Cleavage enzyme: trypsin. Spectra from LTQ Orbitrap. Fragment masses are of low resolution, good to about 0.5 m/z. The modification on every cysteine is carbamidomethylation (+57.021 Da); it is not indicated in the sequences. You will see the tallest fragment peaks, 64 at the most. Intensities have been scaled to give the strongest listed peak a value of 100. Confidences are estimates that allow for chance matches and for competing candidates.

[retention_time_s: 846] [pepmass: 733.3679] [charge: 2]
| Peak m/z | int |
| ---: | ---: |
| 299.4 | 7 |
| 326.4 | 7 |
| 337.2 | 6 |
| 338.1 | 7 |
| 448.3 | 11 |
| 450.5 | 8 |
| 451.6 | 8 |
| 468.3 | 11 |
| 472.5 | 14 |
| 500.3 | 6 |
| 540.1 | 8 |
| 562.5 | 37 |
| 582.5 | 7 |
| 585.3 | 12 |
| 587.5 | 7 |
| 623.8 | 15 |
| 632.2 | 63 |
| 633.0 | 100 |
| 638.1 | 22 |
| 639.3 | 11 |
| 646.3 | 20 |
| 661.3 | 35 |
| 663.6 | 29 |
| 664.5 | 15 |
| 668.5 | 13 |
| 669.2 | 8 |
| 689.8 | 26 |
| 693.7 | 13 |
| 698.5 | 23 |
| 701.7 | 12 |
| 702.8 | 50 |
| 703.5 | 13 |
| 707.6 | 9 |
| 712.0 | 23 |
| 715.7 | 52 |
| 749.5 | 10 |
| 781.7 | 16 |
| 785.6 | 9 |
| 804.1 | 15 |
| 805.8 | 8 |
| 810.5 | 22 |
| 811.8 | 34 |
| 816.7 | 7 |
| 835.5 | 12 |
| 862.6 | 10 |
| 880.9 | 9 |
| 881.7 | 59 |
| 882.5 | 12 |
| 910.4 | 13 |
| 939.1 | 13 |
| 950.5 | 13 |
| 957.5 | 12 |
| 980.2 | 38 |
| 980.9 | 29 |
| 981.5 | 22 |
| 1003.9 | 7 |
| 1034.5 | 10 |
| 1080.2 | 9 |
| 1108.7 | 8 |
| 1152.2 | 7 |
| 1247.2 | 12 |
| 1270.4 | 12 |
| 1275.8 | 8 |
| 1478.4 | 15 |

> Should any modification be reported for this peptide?
The answer is no.

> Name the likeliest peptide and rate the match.
TTPSVVAFTNSGER - 99%

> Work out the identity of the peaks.
448.3 y4, 562.5 y5, 663.6 y6, 810.5 y7, 881.7 y8, 980.9 y9, 585.3 b6, 468.3 b5-H2O, 785.6 b8-H2O, 664.5 y6 iso1, 882.5 y8 iso1

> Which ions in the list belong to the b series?
b6.